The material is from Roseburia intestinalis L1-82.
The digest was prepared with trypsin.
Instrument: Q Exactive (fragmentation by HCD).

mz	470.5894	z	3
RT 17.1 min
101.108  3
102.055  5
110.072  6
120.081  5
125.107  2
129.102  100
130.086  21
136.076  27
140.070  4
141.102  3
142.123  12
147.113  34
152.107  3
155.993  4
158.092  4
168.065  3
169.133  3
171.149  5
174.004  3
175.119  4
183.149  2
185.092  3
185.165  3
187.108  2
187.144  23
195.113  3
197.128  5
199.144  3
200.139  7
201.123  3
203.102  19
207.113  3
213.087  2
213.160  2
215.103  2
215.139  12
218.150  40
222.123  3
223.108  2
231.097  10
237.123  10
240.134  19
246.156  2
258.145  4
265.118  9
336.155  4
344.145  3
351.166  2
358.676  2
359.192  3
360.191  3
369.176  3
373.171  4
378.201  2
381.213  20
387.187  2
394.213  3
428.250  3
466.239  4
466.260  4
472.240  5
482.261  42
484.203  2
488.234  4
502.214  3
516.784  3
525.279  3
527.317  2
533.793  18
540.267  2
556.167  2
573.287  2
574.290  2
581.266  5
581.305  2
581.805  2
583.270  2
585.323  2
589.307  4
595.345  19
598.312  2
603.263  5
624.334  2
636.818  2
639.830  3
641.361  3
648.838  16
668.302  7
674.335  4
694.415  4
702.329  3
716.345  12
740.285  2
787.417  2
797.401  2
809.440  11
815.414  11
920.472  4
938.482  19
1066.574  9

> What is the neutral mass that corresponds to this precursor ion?
Subtract 1.00728 from the m/z and multiply the result by 3: 1408.746 Da.

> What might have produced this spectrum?
1) ITEKEDVITYAK (prob. 0.99)

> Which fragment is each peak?
147.11 (y1), 218.15 (y2), 381.21 (y3), 482.26 (y4), 595.35 (y5), 694.42 (y6), 809.44 (y7), 938.48 (y8), 1066.57 (y9), 533.79 (y9²⁺), 598.31 (y10²⁺), 648.84 (y11²⁺), 215.14 (b2), 716.35 (b6), 358.68 (b6²⁺), 815.41 (b7), 129.10 (y1-H2O), 130.09 (y1-NH3), 200.14 (y2-H2O), 201.12 (y2-NH3), 920.47 (y8-H2O), 525.28 (y9-NH3²⁺), 589.31 (y10-H2O²⁺), 639.83 (y11-H2O²⁺), 197.13 (b2-H2O), 797.40 (b7-H2O), 187.14 (a2), 787.42 (a7), 185.17 (VI-CO internal), 187.11 (DV-CO internal), 203.10 (TE-CO internal), 213.09 (TE-H2O internal), 213.16 (VI internal), 215.10 (DV internal), 231.10 (TE internal), 237.12 (TY-CO internal), 240.13 (EK-H2O internal), 258.15 (EK internal), 265.12 (TY internal), 336.16 (TYA internal), 344.15 (EDV internal), 359.19 (TEK internal), 360.19 (ITY-H2O internal), 369.18 (EKE-H2O internal), 373.17 (KED internal), 378.20 (ITY internal), 387.19 (EKE internal), 472.24 (KEDV internal), 488.23 (TEKE internal), 502.21 (EKED internal), 101.11 (immonium K), 102.06 (immonium E), 136.08 (immonium Y)

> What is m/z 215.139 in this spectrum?
m/z 215.139, ion b2, the first 2 residues (IT), charge 1+.

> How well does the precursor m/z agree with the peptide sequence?
The calculated m/z equals 470.5889; accordingly, the error equals +1.0 ppm.